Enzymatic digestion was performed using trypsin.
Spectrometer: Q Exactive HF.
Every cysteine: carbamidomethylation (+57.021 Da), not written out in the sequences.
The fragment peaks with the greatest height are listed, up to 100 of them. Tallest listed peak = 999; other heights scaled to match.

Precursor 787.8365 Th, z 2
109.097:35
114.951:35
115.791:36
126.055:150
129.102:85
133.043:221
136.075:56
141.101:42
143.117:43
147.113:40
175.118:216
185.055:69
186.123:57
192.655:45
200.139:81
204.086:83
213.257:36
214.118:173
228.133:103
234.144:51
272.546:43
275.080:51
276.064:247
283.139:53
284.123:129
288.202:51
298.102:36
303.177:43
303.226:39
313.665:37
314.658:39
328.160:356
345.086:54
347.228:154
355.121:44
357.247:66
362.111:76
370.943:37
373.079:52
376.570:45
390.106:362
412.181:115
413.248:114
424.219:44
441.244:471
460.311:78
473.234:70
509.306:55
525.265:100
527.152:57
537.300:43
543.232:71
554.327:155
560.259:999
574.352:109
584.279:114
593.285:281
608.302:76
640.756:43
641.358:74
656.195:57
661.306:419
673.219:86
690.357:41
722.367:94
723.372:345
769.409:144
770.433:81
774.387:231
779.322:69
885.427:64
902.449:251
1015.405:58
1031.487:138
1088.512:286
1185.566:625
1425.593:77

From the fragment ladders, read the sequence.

Neutral precursor mass: 1573.658 Da, from m/z 787.8365 at charge 2+.

y ions read from the C-terminal end; the starting point is water plus a proton (19.018):
y1 175.118: +156.100 = R
y2 303.177: +128.059 = Q
y4 560.259: +257.082 = possibly C(+57.02) + P, or E + Q (order not shown)
y5 661.306: +101.047 = T
y6 774.387: +113.081 = L/I
y7 902.449: +128.062 = Q
y8 1031.487: +129.038 = E
y9 1088.512: +57.025 = G
y10 1185.566: +97.054 = P
What remains between the final y ion and the whole peptide (MH+)? 389.10 = an unresolved gap

b series, read from the N-terminus, beginning at a proton (1.007):
b2 276.064: +275.057 = possibly C(+57.02) + D (order not shown)
b3 390.106: +114.042 = N
b? 673.219: +283.113 = possibly P + W (order not shown)
b? 1015.405: +342.186 = possibly R + W (order not shown)

The steps fix [275.057]NPGEQLT[257.082]QR, where a mass stands for residues that they leave open. L stands for leucine or isoleucine, which have the same mass.

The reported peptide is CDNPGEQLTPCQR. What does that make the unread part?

275.057: C[+57.0215]D, 275.058 by calculation
257.082: PC[+57.0215], 257.083 by calculation
Peptide mass: 1573.661 Da (calculated).

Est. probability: 99%
Fragment annotation:
560.26: y4
1185.57: y10
661.31: y5
390.11: b3
1088.51: y9
593.29: y10 2+
902.45: y7
276.06: b2
774.39: y6
133.04: a1
175.12: y1
1031.49: y8
284.12: int(PGE)
412.18: int(PGEQ)
584.28: y10-H2O 2+
525.27: int(PGEQL)
673.22: b6
362.11: a3
543.23: y4-NH3
779.32: precursor-NH3 2+
885.43: y7-NH3
1015.41: b9
656.20: b6-NH3
527.15: b5-NH3
373.08: b3-NH3
303.18: y2